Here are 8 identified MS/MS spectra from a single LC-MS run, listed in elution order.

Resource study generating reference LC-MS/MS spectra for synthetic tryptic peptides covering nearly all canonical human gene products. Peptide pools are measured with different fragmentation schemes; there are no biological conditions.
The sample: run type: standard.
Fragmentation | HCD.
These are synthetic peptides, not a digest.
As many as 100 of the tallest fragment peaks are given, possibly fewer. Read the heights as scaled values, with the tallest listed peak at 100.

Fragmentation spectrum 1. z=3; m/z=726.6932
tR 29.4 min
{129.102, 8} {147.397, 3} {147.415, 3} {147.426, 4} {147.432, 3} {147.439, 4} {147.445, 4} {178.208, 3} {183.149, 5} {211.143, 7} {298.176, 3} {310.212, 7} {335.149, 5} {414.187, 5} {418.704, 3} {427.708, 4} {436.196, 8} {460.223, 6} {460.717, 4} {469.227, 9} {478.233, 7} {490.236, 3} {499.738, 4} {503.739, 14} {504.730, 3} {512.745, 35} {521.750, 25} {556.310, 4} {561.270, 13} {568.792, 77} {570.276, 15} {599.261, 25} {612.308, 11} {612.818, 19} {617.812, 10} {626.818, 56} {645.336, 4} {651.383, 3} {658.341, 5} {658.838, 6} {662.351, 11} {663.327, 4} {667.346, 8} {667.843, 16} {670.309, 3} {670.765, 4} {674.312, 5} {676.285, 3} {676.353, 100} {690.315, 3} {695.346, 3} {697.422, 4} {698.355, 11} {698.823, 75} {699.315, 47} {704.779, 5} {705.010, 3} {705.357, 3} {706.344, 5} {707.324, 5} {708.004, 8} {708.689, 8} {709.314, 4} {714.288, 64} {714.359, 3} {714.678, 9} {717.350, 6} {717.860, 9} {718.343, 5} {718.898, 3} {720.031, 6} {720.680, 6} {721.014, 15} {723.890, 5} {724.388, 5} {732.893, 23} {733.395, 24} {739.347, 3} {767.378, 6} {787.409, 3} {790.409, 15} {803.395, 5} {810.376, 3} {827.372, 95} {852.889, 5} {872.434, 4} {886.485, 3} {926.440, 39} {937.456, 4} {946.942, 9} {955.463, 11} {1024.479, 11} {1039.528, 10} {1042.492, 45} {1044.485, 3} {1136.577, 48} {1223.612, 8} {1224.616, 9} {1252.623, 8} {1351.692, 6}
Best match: KHTQSGQSTSPLVIDYTC[+57.0215]R (confidence 0.99)
Modifications: carbamidomethylation on C18
Bonds covered: 11 of 18
Observed mass: 2177.058 Da
Fragment matches: y2 335.149; y3 436.196; y4 599.261; y5 714.288; y6 827.372; y6++ 414.187; y7 926.440; y8 1039.528; y9 1136.577; y9++ 568.792; y10 1223.612; y10++ 612.308; y12++ 706.344; b7 767.378; b8++ 427.708; b9 955.463; b9++ 478.233; b10 1042.492; b10++ 521.750; b11++ 570.276; b12 1252.623; b12++ 626.818; b13 1351.692; b13++ 676.353; b14++ 732.893; b15++ 790.409; b8-H2O++ 418.704; b9-H2O 937.456; b9-H2O++ 469.227; b10-H2O 1024.479; b10-H2O++ 512.745; b11-H2O++ 561.270; b12-H2O++ 617.812; b13-H2O++ 667.346; b13-NH3++ 667.843; b14-H2O++ 723.890; b14-NH3++ 724.388; prec-NH3+++ 721.014; int PL-CO 183.149; int PL 211.143; int SPL 298.176; int PLV 310.212; b14++ 13C 733.395; y10 13C 1224.616

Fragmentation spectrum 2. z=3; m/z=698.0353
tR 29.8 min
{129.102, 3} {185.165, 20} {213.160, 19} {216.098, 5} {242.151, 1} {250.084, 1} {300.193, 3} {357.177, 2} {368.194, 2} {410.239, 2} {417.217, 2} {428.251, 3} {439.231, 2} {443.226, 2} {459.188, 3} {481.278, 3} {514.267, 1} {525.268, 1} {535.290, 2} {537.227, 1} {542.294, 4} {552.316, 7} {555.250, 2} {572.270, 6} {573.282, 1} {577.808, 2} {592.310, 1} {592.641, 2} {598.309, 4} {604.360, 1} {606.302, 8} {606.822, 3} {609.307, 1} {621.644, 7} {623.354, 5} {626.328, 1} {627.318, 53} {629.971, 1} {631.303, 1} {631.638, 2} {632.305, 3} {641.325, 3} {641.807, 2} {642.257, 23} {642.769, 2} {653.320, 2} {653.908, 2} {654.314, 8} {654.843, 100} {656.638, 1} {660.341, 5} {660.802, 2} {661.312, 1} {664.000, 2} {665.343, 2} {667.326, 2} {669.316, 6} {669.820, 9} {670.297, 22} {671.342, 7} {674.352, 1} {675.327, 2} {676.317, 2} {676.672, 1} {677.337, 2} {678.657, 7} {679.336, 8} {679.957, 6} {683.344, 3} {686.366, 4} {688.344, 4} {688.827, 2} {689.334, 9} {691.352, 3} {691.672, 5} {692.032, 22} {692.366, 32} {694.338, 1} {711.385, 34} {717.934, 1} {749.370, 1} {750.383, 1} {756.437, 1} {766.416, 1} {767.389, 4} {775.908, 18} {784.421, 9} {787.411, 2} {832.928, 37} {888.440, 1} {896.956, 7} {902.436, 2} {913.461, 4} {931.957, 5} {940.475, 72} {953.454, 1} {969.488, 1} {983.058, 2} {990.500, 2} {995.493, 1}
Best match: LVSQNELPGPGLNGPSSRNR (confidence 0.90)
Modifications: none
Bonds covered: 8 of 19
Observed mass: 2091.084 Da
Fragment matches: y11++ 577.808; y13++ 654.843; y14++ 711.385; y15++ 775.908; y16++ 832.928; y17++ 896.956; y17+++ 598.309; y18++ 940.475; y18+++ 627.318; y19+++ 660.341; b2 213.160; b3 300.193; b4 428.251; b5 542.294; b6 671.342; b7 784.421; y17-NH3++ 888.440; y18-NH3++ 931.957; b4-H2O 410.239; b5-NH3 525.268; b6-H2O 653.320; b6-NH3 654.314; b7-H2O 766.416; b7-NH3 767.389; a2 185.165; prec-H2O+++ 692.032; prec-NH3+++ 692.366; int SQ 216.098; int NEL 357.177; int PGLNG 439.231

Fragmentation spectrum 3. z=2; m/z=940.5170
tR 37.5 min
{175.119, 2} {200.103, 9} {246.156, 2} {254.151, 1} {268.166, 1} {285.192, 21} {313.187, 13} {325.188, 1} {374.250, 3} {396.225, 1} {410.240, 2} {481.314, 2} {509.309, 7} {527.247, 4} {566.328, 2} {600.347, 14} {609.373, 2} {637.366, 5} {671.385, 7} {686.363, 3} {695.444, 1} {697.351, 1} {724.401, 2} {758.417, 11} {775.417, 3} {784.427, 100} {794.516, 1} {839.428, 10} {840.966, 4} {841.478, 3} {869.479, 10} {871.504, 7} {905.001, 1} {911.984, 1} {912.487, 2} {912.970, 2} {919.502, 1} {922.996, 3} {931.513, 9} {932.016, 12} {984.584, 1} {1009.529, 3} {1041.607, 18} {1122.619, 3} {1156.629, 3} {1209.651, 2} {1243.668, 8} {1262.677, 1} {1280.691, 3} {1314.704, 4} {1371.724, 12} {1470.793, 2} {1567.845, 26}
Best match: AAGLPVGASDGLLSAPEKAR (confidence 0.99)
Modifications: none
Bonds covered: 18 of 19
Observed mass: 1879.019 Da
Fragment matches: y1 175.119; y2 246.156; y3 374.250; y5 600.347; y6 671.385; y7 758.417; y8 871.504; y9 984.584; y10 1041.607; y11 1156.629; y12 1243.668; y13 1314.704; y14 1371.724; y14++ 686.363; y15 1470.793; y16 1567.845; y16++ 784.427; y17++ 840.966; y18++ 869.479; y19++ 905.001; b3 200.103; b4 313.187; b5 410.240; b6 509.309; b7 566.328; b8 637.366; b9 724.401; b10 839.428; b12 1009.529; b13 1122.619; b14 1209.651; b15 1280.691; y16-H2O++ 775.417; b15-H2O 1262.677; a4 285.192; a6 481.314; a8 609.373; prec-H2O++ 931.513; int PVG 254.151; int GLP 268.166; int PVGA 325.188; int PVGASD 527.247; prec-H2O++ 13C 932.016

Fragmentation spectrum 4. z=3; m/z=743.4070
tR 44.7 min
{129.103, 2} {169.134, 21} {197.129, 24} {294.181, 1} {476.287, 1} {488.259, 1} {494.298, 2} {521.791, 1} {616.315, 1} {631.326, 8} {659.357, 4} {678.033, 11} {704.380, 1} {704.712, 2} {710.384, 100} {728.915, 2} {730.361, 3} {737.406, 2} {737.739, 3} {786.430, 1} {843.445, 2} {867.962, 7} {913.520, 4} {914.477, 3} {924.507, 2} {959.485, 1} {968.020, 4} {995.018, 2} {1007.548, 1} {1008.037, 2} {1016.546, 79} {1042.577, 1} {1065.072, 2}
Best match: VPPSIYDTSLLKALNQGQQR (confidence 0.99)
Modifications: none
Bonds covered: 13 of 19
Observed mass: 2227.199 Da
Fragment matches: y4 488.259; y5 616.315; y6 730.361; y7 843.445; y8 914.477; y9 1042.577; y9++ 521.791; y13++ 728.915; y14++ 786.430; y15++ 867.962; y16++ 924.507; y17++ 968.020; y18++ 1016.546; y18+++ 678.033; y19++ 1065.072; y19+++ 710.384; b2 197.129; b3 294.181; b5 494.298; y18-H2O++ 1007.548; y18-NH3++ 1008.037; b5-H2O 476.287; a2 169.134; prec-H2O+++ 737.406; prec-NH3+++ 737.739

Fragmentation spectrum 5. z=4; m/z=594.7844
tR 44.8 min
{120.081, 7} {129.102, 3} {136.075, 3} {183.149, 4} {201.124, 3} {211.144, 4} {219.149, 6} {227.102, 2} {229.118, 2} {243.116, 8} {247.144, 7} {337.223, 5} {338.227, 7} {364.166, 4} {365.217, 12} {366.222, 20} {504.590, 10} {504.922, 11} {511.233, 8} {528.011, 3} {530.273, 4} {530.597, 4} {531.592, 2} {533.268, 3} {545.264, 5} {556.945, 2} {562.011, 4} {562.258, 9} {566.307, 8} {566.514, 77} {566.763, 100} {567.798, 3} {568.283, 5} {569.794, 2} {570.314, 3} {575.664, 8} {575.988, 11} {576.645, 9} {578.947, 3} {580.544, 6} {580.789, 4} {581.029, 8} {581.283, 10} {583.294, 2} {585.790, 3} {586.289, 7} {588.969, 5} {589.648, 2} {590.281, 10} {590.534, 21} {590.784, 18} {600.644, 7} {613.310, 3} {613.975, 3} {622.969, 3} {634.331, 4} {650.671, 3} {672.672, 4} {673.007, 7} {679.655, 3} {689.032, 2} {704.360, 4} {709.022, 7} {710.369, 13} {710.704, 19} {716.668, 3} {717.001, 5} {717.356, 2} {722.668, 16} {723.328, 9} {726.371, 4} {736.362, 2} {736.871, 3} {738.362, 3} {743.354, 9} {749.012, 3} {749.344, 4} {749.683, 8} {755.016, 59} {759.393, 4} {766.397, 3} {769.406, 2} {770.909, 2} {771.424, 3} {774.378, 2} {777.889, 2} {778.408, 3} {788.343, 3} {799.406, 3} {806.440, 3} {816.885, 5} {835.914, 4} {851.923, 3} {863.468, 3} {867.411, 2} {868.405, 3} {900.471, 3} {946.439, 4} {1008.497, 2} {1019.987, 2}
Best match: IPETMATFGLKHFDNYFGC[+57.0215]K (confidence 0.99)
Modifications: carbamidomethylation on C19
Bonds covered: 10 of 19
Observed mass: 2375.108 Da
Fragment matches: y3 364.166; y4 511.233; y6 788.343; y12++ 743.354; y13++ 816.885; y14++ 867.411; y17+++ 679.655; y18+++ 722.668; y19+++ 755.016; y19++++ 566.514; b2 211.144; b14+++ 530.273; b15++ 851.923; b15+++ 568.283; y1-H2O 129.102; a2 183.149; prec-H2O++++ 590.281; prec-NH3++++ 590.534; F immonium 120.081; Y immonium 136.075; y19++++ 13C 566.763; prec-NH3++++ 13C 590.784

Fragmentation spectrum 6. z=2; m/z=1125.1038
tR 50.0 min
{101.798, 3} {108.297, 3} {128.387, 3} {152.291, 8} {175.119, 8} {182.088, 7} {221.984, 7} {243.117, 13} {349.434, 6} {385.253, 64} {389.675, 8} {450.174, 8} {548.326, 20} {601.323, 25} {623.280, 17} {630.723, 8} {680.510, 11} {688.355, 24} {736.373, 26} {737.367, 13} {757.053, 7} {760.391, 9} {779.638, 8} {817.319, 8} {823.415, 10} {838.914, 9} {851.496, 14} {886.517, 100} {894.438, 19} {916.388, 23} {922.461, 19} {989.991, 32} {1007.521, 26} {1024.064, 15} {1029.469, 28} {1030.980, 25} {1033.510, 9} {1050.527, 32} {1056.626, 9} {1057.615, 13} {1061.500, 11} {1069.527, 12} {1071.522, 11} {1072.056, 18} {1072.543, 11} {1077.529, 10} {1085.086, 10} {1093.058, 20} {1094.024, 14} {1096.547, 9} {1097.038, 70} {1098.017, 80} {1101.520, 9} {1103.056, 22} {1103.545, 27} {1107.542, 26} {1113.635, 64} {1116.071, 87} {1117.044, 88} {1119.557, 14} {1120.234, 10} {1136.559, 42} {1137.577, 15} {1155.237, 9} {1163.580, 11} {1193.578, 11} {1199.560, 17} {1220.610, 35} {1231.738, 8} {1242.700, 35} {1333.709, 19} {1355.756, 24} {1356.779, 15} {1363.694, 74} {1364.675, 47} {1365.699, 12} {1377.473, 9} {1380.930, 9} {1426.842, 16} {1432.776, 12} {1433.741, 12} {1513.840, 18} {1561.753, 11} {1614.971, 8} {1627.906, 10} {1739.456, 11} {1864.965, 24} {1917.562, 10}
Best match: MAKYEISALEGGLPQLYPLR (confidence 0.99)
Modifications: none
Bonds covered: 12 of 19
Observed mass: 2248.193 Da
Fragment matches: y1 175.119; y3 385.253; y4 548.326; y7 886.517; y9 1056.626; y10 1113.635; y11 1242.700; y12 1355.756; y14 1513.840; y18++ 1024.064; b5 623.280; b6 736.373; b7 823.415; b8 894.438; b9 1007.521; b10 1136.559; b11 1193.578; b13 1363.694; b17 1864.965; b10-NH3 1119.557

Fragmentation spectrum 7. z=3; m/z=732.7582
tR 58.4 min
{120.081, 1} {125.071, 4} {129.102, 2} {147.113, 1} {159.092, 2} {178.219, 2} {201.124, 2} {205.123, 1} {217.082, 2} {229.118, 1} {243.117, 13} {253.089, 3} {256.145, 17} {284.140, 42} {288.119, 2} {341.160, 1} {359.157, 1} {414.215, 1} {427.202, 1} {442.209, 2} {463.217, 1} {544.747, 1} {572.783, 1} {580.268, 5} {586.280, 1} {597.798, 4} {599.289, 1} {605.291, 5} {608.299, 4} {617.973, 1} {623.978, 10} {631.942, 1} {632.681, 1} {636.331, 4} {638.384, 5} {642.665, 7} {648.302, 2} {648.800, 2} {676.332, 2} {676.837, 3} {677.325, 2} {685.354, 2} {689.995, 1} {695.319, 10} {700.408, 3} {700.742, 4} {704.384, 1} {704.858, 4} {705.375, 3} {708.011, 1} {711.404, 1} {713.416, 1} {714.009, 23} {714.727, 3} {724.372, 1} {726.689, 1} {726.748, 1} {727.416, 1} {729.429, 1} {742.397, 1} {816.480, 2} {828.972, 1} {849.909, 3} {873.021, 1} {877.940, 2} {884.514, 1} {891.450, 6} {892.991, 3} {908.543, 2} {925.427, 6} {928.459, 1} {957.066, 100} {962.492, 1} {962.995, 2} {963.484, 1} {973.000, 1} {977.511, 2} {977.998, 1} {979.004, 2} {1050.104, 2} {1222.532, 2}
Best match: PWPALGRGYNTGVILLLLDK (confidence 0.90)
Modifications: none
Bonds covered: 7 of 19
Observed mass: 2195.253 Da
Fragment matches: y1 147.113; y15++ 816.480; y16++ 873.021; y17++ 908.543; y18++ 957.066; y18+++ 638.384; y19++ 1050.104; y19+++ 700.408; b2 284.140; b13++ 685.354; y1-H2O 129.102; b13-NH3++ 676.837; a2 256.145; prec-H2O+++ 726.748; int LD-CO 201.124; int LD 229.118; W immonium 159.092; y19+++ 13C 700.742

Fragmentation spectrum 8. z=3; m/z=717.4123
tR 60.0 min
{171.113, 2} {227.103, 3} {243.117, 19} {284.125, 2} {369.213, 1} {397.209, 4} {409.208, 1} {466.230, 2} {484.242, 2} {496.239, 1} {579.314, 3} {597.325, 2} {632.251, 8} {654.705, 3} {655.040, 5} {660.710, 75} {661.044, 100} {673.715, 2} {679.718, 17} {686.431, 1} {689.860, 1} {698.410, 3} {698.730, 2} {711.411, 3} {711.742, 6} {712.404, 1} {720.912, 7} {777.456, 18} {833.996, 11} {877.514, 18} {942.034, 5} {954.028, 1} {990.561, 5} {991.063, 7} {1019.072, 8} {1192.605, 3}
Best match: LGPESLINDVLAELVRLGNK (confidence 0.90)
Modifications: none
Bonds covered: 8 of 19
Observed mass: 2149.215 Da
Fragment matches: y6 686.431; y13++ 720.912; y14++ 777.456; y15++ 833.996; y16++ 877.514; y17++ 942.034; y18++ 990.561; y18+++ 660.710; y19++ 1019.072; y19+++ 679.718; b2 171.113; b4 397.209; b5 484.242; b6 597.325; y13-NH3++ 712.404; b5-H2O 466.230; b6-H2O 579.314; a4 369.213; prec-H2O+++ 711.411; prec-NH3+++ 711.742; int GPE 284.125; y18+++ 13C 661.044; y18++ 13C 991.063